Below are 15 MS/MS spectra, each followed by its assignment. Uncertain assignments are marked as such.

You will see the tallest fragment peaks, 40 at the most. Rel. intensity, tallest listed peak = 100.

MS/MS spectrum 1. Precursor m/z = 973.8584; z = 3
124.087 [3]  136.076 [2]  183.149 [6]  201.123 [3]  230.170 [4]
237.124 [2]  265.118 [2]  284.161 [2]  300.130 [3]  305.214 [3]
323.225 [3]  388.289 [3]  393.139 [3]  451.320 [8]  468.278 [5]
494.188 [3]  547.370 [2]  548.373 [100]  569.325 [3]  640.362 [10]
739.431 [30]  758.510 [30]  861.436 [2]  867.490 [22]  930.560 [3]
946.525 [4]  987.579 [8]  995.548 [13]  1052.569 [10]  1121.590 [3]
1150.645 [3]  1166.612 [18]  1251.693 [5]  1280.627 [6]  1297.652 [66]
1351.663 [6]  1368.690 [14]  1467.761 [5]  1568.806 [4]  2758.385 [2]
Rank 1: (tmtpro)-YTAVQQGNMAVTVTYGGDPIPK(tmtpro) with an M+1 precursor (very strong, 99%)
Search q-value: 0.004
Source protein: Filamin-C (FLNC, A0A9F5IMK9)
Location: 935-956
Observed mass: 2918.553 Da (M+1 peak)
Fragment matches: [(136.08, "immonium Y"), (201.12, "VT internal"), (237.12, "TY-CO internal"), (265.12, "TY internal"), (300.13, "QGN internal"), (305.21, "intact tag"), (393.14, "YGGD internal"), (451.32, "y1+"), (468.28, "b1+"), (548.37, "y2+"), (569.33, "b2+"), (640.36, "b3+"), (739.43, "b4+"), (758.51, "y4+"), (867.49, "b5+"), (930.56, "y6+"), (987.58, "y7+"), (995.55, "b6+"), (1052.57, "b7+"), (1150.65, "y8+"), (1166.61, "b8+"), (1251.69, "y9+"), (1280.63, "b9-NH3+"), (1297.65, "b9+"), (1351.66, "b10-NH3+"), (1368.69, "b10+"), (1467.76, "b11+"), (1568.81, "b12+")]

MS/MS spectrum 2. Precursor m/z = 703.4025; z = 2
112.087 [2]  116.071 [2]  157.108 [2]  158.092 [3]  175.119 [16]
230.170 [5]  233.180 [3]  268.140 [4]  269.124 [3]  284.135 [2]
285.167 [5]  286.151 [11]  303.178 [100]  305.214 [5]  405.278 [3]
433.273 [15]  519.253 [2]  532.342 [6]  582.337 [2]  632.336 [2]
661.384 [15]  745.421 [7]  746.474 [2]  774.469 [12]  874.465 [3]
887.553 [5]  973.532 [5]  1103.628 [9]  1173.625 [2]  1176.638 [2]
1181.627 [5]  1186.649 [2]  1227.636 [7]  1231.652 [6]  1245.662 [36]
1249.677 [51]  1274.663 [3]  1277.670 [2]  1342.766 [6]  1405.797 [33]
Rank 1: (tmtpro)-QVELLTN(deam)QR (very strong, 99%)
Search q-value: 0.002
Source protein: Desmin (DES, A0A9F2KTA2)
Location: 154-162
Observed mass: 1404.790 Da
Fragment matches: [(112.09, "immonium R-NH3"), (157.11, "y1-H2O+"), (158.09, "y1-NH3+"), (175.12, "y1+"), (285.17, "y2-H2O+"), (286.15, "y2-NH3+"), (303.18, "y2+"), (305.21, "intact tag"), (405.28, "a1+"), (433.27, "b1+"), (519.25, "y4+"), (532.34, "b2+"), (632.34, "y5+"), (661.38, "b3+"), (745.42, "y6+"), (746.47, "a4+"), (774.47, "b4+"), (874.47, "y7+"), (887.55, "b5+"), (973.53, "y8+"), (1103.63, "b7+"), (1405.80, "p+")]

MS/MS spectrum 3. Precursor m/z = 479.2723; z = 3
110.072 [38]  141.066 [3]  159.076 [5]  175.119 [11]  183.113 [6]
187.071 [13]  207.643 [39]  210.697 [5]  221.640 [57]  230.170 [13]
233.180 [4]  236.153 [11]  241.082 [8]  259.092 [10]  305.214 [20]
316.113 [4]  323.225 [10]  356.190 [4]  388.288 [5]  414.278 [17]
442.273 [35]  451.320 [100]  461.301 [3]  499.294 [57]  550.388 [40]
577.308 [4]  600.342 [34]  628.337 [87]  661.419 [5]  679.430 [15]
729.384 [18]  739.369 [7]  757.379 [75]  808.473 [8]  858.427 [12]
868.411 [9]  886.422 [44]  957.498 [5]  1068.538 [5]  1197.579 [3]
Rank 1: (tmtpro)-HGEEQ(deam)VK(tmtpro) (very strong, 99%)
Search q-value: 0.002
Observed mass: 1434.795 Da
Fragment matches: [(110.07, "immonium H"), (159.08, "GE-CO internal"), (187.07, "GE internal"), (221.64, "b1++"), (241.08, "EE-H2O internal"), (259.09, "EE internal"), (305.21, "intact tag"), (316.11, "GEE internal"), (414.28, "a1+"), (442.27, "b1+"), (451.32, "y1+"), (499.29, "b2+"), (550.39, "y2+"), (600.34, "a3+"), (628.34, "b3+"), (661.42, "y3-H2O+"), (679.43, "y3+"), (729.38, "a4+"), (739.37, "b4-H2O+"), (757.38, "b4+"), (808.47, "y4+"), (858.43, "a5+"), (868.41, "b5-H2O+"), (886.42, "b5+")]

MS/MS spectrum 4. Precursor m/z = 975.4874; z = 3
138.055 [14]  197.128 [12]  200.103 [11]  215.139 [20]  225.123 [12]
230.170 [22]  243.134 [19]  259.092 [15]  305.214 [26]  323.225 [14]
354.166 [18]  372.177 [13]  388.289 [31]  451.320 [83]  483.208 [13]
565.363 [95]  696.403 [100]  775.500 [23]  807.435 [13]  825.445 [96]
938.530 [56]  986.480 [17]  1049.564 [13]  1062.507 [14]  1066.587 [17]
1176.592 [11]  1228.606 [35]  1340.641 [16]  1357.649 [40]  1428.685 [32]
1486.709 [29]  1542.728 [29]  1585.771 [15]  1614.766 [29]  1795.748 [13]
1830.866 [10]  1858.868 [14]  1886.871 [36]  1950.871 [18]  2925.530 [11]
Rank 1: ELEELSERLEEAGGASSAQLEMNK(tmtpro) (very strong, 99%)
Source protein: Myosin heavy chain, cardiac muscle isoform isoform X3 (LOC103050634, A0A9F2QWV4)
Location: 1232-1255
Observed mass: 2923.440 Da
Fragment matches: [(200.10, "AQ internal"), (215.14, "a2+"), (225.12, "b2-H2O+"), (243.13, "b2+"), (259.09, "EE internal"), (305.21, "intact tag"), (354.17, "b3-H2O+"), (372.18, "b3+"), (451.32, "y1+"), (483.21, "b4-H2O+"), (565.36, "y2+"), (696.40, "y3+"), (807.44, "y4-H2O+"), (825.45, "y4+"), (938.53, "y5+"), (986.48, "b8+"), (1049.56, "y6-NH3+"), (1066.59, "y6+"), (1228.61, "b10+"), (1357.65, "b11+"), (1428.69, "b12+"), (1542.73, "b14+"), (1830.87, "a18+"), (1858.87, "b18+")]

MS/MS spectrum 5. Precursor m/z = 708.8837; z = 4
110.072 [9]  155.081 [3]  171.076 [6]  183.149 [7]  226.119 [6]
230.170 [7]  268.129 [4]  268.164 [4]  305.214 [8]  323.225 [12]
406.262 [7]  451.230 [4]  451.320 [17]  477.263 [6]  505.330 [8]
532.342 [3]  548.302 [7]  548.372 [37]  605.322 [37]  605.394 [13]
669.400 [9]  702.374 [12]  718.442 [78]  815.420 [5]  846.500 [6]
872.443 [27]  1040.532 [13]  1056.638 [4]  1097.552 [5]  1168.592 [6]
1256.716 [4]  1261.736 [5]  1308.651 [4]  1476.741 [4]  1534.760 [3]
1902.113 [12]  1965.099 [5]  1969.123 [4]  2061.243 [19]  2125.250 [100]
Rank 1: (tmtpro)-GDAGPP(ox)GPAGATGPAGPAGPIGAP(ox)GPK(tmtpro) (moderate, 75%) or something else (very weak, 25%)
Observed mass: 2831.506 Da
Fragment matches: [(155.08, "GP internal"), (171.08, "P(ox)G internal"), (226.12, "AGP internal"), (268.13, "GPP(ox) internal"), (268.16, "GPI internal"), (305.21, "intact tag"), (451.23, "PAGPAG internal"), (451.32, "y1+"), (477.26, "b2+"), (548.30, "b3+"), (548.37, "y2+"), (605.32, "b4+"), (605.39, "y3+"), (702.37, "b5+"), (718.44, "y4+"), (815.42, "b6+"), (846.50, "y6+"), (872.44, "b7+"), (1040.53, "b9+"), (1056.64, "y8+"), (1097.55, "b10+"), (1168.59, "b11+"), (1308.65, "b13-H2O+"), (1476.74, "b15-H2O+")]

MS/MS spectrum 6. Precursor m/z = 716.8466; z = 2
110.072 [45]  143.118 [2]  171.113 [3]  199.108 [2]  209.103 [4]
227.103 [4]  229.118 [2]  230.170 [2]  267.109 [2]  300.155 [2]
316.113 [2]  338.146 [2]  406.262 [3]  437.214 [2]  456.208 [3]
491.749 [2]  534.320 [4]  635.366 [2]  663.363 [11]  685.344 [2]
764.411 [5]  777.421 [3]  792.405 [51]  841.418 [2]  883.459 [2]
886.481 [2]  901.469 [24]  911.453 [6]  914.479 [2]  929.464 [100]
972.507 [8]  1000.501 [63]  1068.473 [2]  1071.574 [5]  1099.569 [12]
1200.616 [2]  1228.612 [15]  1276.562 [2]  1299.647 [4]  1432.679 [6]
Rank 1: (tmtpro)-TQEEHAVEAD (very strong, 99%)
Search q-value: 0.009
Source protein: Alpha-2-HS-glycoprotein (AHSG, A0A9F2WAQ5)
Location: 100-109
Observed mass: 1431.679 Da
Fragment matches: [(110.07, "immonium H"), (143.12, "AV-CO internal"), (171.11, "AV internal"), (209.10, "HA internal"), (229.12, "VE internal"), (267.11, "EH internal"), (300.16, "AVE internal"), (316.11, "y3-H2O+"), (338.15, "EHA internal"), (406.26, "b1+"), (437.21, "EHAV internal"), (491.75, "b6-H2O++"), (534.32, "b2+"), (635.37, "a3+"), (663.36, "b3+"), (764.41, "a4+"), (792.41, "b4+"), (901.47, "a5+"), (911.45, "b5-H2O+"), (929.46, "b5+"), (972.51, "a6+"), (1000.50, "b6+"), (1071.57, "a7+"), (1099.57, "b7+"), (1200.62, "a8+"), (1228.61, "b8+"), (1299.65, "b9+"), (1432.68, "p+")]

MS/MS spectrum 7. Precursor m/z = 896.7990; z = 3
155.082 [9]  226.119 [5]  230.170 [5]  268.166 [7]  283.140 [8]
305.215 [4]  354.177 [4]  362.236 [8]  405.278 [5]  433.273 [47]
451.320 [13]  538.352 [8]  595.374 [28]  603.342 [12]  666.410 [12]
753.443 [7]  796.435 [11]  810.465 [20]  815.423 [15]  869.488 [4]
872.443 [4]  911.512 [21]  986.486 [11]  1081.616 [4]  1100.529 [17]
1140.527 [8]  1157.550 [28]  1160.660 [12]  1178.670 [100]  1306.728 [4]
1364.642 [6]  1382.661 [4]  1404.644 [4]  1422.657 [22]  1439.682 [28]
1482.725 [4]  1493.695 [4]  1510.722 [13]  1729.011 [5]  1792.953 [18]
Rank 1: (tmtpro)-GAP(ox)GPDGNNGPQGAPGLTGSAGSK(tmtpro) (moderate, 75%) or something else (very weak, 25%)
Observed mass: 2687.375 Da
Fragment matches: [(155.08, "GP internal"), (226.12, "PQ internal"), (268.17, "PGL internal"), (283.14, "GPQ internal"), (305.22, "intact tag"), (354.18, "PQGA internal"), (362.24, "b1+"), (405.28, "a2+"), (433.27, "b2+"), (451.32, "y1+"), (538.35, "y2+"), (595.37, "y3+"), (603.34, "b4+"), (666.41, "y4+"), (753.44, "y5+"), (810.47, "y6+"), (815.42, "b6+"), (872.44, "b7+"), (911.51, "y7+"), (986.49, "b8+"), (1081.62, "y9+"), (1100.53, "b9+"), (1140.53, "b10-NH3+"), (1157.55, "b10+"), (1160.66, "y10-H2O+"), (1178.67, "y10+"), (1306.73, "y12+"), (1364.64, "b12-H2O+"), (1382.66, "b12+"), (1422.66, "b13-NH3+"), (1439.68, "b13+"), (1482.73, "a14+"), (1493.70, "b14-NH3+"), (1510.72, "b14+")]

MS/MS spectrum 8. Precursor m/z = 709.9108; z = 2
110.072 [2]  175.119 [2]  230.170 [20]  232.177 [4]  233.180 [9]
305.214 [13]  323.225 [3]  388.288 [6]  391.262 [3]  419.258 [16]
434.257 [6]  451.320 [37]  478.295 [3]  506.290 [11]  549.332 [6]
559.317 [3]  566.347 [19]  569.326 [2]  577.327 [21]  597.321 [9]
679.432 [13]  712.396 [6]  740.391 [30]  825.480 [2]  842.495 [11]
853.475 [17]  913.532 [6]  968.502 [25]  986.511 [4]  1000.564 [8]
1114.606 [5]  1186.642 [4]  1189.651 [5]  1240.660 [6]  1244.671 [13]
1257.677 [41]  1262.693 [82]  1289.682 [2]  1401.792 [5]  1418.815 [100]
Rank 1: (tmtpro)-NSAYIN(deam)K(tmtpro) (very strong, 99%)
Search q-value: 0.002
Source protein: Myosin-binding protein C, cardiac-type (LOC103059827, A0A9F2QZM3)
Location: 468-474
Observed mass: 1417.807 Da
Fragment matches: [(305.21, "intact tag"), (391.26, "a1+"), (419.26, "b1+"), (451.32, "y1+"), (478.30, "a2+"), (506.29, "b2+"), (549.33, "a3+"), (559.32, "b3-H2O+"), (566.35, "y2+"), (577.33, "b3+"), (679.43, "y3+"), (712.40, "a4+"), (740.39, "b4+"), (825.48, "a5+"), (842.50, "y4+"), (853.48, "b5+"), (913.53, "y5+"), (968.50, "b6+"), (1000.56, "y6+"), (1418.82, "p+")]

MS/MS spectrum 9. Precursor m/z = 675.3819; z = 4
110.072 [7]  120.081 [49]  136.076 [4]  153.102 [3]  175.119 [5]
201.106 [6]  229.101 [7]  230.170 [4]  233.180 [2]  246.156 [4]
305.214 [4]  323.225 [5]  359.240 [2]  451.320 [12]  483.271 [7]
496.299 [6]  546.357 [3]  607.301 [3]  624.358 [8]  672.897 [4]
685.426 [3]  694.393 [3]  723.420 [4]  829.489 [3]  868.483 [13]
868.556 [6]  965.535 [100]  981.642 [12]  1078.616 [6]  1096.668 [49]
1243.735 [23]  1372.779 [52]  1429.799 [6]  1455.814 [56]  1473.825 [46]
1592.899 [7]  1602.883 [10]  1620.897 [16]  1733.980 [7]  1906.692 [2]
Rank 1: (tmtpro)-K(tmtpro)MLDFETFLPMLQHIAR (very strong, 99%)
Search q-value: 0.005
Source protein: Calglandulin (MYL4, A0A9F2NPL7)
Location: 105-121
Observed mass: 2697.498 Da
Fragment matches: [(110.07, "immonium H"), (120.08, "immonium F"), (175.12, "y1+"), (201.11, "PM-CO internal"), (229.10, "PM internal"), (246.16, "y2+"), (305.21, "intact tag"), (359.24, "y3+"), (483.27, "y8++"), (496.30, "y4+"), (607.30, "PMLQH internal"), (624.36, "y5+"), (868.48, "y7+"), (868.56, "b2+"), (965.54, "y8+"), (981.64, "b3+"), (1078.62, "y9+"), (1096.67, "b4+"), (1243.74, "b5+"), (1372.78, "b6+"), (1473.83, "b7+"), (1592.90, "a8+"), (1620.90, "b8+"), (1733.98, "b9+")]

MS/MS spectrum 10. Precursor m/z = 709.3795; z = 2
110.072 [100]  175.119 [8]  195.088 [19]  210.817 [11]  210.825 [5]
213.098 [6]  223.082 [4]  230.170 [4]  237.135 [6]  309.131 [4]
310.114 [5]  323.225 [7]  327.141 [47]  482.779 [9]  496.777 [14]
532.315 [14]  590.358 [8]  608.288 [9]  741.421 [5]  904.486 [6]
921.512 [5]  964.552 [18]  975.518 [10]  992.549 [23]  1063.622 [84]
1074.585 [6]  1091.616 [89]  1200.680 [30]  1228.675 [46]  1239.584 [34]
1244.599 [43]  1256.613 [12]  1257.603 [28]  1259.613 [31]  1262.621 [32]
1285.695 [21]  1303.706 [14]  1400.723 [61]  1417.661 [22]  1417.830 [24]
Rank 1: (tmtpro)-ERPAYAVHGN (very strong, 98%)
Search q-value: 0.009
Source protein: Coatomer subunit alpha (COPA, A0A9F2WKC1)
Location: 322-331
Observed mass: 1416.744 Da
Fragment matches: [(110.07, "immonium H"), (195.09, "HG internal"), (237.14, "VH internal"), (309.13, "y3-H2O+"), (310.11, "y3-NH3+"), (327.14, "y3+"), (496.78, "b6++"), (590.36, "b2+"), (741.42, "b4-NH3+"), (904.49, "b5-NH3+"), (921.51, "b5+"), (964.55, "a6+"), (975.52, "b6-NH3+"), (992.55, "b6+"), (1063.62, "a7+"), (1074.59, "b7-NH3+"), (1091.62, "b7+"), (1200.68, "a8+"), (1228.68, "b8+"), (1285.70, "b9+")]

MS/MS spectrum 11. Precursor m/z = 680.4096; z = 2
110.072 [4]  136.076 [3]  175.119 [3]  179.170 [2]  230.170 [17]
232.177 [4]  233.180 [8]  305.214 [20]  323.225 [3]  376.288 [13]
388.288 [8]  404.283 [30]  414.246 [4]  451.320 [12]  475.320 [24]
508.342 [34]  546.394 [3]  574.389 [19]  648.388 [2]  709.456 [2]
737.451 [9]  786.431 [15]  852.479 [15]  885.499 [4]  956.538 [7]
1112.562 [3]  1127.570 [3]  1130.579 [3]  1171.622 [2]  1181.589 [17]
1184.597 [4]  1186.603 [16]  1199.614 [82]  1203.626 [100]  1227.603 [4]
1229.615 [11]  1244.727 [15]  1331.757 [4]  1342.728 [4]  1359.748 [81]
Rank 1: (tmtpro)-VAVYN(deam)GK(tmtpro) (very strong, 99%)
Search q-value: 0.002
Source protein: Isoleucine--tRNA ligase, cytoplasmic (IARS, A0A9F3QTX6)
Location: 998-1004
Observed mass: 1358.805 Da
Fragment matches: [(136.08, "immonium Y"), (305.21, "intact tag"), (376.29, "a1+"), (404.28, "b1+"), (451.32, "y1+"), (475.32, "b2+"), (508.34, "y2+"), (546.39, "a3+"), (574.39, "b3+"), (709.46, "a4+"), (737.45, "b4+"), (786.43, "y4+"), (852.48, "b5+"), (885.50, "y5+"), (956.54, "y6+")]

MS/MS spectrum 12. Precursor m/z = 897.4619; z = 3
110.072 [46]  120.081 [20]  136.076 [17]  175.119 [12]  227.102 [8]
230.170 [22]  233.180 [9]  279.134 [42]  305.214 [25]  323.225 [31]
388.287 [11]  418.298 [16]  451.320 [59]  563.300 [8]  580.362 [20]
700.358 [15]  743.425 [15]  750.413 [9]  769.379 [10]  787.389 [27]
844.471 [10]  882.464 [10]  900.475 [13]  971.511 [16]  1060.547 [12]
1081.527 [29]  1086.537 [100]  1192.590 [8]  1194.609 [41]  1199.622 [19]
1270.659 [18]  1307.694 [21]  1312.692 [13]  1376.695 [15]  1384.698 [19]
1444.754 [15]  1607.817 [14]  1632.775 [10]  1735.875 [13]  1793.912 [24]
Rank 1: (tmtpro)-EEHSLADLANLMDTTYEK(tmtpro) with an M+2 precursor (very strong, 99%)
Source protein: Small ribosomal subunit protein mS27 (MRPS27, A0A9F2KVJ3)
Location: 45-62
Observed mass: 2689.364 Da (M+2 peak)
Fragment matches: [(110.07, "immonium H"), (136.08, "immonium Y"), (305.21, "intact tag"), (451.32, "y1+"), (563.30, "b2+"), (580.36, "y2+"), (700.36, "b3+"), (743.43, "y3+"), (769.38, "b4-H2O+"), (787.39, "b4+"), (844.47, "y4+"), (882.46, "b5-H2O+"), (900.48, "b5+"), (971.51, "b6+"), (1060.55, "y6+"), (1086.54, "b7+"), (1199.62, "b8+"), (1270.66, "b9+"), (1384.70, "b10+")]

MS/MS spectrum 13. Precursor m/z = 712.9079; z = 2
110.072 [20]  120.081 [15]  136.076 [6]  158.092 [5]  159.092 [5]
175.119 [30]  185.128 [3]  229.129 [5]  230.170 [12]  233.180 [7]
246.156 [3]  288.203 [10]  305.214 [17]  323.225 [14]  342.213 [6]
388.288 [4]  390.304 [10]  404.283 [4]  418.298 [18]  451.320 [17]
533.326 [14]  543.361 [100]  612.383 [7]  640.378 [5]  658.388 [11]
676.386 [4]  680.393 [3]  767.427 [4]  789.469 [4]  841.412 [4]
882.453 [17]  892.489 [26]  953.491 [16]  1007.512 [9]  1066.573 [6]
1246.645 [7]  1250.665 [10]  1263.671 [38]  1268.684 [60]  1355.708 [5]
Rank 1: (tmtpro)-IDFSN(deam)AILAR (very strong, 99%)
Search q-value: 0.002
Source protein: Complement C3 (C3, A0A9F2KVZ1)
Location: 1299-1308
Observed mass: 1423.801 Da
Fragment matches: [(120.08, "immonium F"), (158.09, "y1-NH3+"), (175.12, "y1+"), (185.13, "AI internal"), (229.13, "y2-NH3+"), (246.16, "y2+"), (305.21, "intact tag"), (342.21, "y3-NH3+"), (390.30, "a1+"), (418.30, "b1+"), (533.33, "b2+"), (543.36, "y5+"), (658.39, "y6+"), (680.39, "b3+"), (767.43, "b4+"), (882.45, "b5+"), (892.49, "y8+"), (953.49, "b6+"), (1007.51, "y9+"), (1066.57, "b7+")]

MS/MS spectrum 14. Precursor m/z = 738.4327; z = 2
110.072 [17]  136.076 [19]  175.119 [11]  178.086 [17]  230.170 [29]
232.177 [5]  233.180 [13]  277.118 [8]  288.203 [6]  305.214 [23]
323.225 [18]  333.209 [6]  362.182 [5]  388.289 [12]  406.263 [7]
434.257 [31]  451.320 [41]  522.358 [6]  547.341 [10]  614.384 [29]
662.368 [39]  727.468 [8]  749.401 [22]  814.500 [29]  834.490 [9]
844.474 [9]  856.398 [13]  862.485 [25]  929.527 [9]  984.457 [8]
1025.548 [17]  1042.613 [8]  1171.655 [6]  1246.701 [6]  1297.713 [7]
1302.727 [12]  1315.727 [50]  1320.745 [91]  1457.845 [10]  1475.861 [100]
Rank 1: (tmtpro)-ELN(deam)SLYK(tmtpro) (weak, 50%) or (tmtpro)-EIN(deam)SLYK(tmtpro) (weak, 50%)
Observed mass: 1474.851 Da
Fragment matches for the leading candidate: [(136.08, "immonium Y"), (305.21, "intact tag"), (406.26, "a1+"), (434.26, "b1+"), (451.32, "y1+"), (547.34, "b2+"), (614.38, "y2+"), (662.37, "b3+"), (727.47, "y3+"), (749.40, "b4+"), (814.50, "y4+"), (834.49, "a5+"), (844.47, "b5-H2O+"), (862.49, "b5+"), (929.53, "y5+"), (1025.55, "b6+"), (1042.61, "y6+"), (1475.86, "p+")]

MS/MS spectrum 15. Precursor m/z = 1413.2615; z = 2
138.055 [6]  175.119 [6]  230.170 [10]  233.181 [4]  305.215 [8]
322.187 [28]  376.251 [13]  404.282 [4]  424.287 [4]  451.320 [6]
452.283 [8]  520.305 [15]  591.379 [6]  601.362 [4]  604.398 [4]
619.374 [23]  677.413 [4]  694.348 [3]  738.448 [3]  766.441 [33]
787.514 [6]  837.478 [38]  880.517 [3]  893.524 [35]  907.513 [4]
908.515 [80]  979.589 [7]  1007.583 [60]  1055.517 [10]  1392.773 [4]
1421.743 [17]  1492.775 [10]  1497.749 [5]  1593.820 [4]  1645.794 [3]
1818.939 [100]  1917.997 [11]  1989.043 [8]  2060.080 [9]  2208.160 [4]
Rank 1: (tmtpro)-AGSVFAAVPQTAPVAVFQLTEDFR (very strong, 99%)
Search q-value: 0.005
Source protein: Aspartate aminotransferase (GOT1, A0A9F2N4W2)
Location: 5-28
Observed mass: 2824.508 Da
Fragment matches: [(175.12, "y1+"), (305.22, "intact tag"), (322.19, "y2+"), (376.25, "b1+"), (520.31, "b3+"), (591.38, "a4+"), (601.36, "b4-H2O+"), (619.37, "b4+"), (738.45, "a5+"), (766.44, "b5+"), (837.48, "b6+"), (880.52, "a7+"), (908.52, "b7+"), (979.59, "a8+"), (1007.58, "b8+"), (1055.52, "y8+"), (1421.74, "y12+"), (1492.78, "y13+"), (1593.82, "y14+"), (1818.94, "y16+"), (1918.00, "y17+"), (1989.04, "y18+"), (2060.08, "y19+")]

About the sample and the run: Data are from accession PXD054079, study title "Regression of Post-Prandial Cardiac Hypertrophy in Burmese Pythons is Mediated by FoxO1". Origin (species): Python bivittatus. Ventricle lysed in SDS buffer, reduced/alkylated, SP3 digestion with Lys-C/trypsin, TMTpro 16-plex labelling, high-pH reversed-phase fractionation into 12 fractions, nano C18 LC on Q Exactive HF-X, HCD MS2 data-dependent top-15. Enzymatic digestion was performed using trypsin. Instrument used: Q Exactive HF-X. These are deconvoluted peaks, so an ion of higher charge, the precursor included, can appear at its 1+ m/z.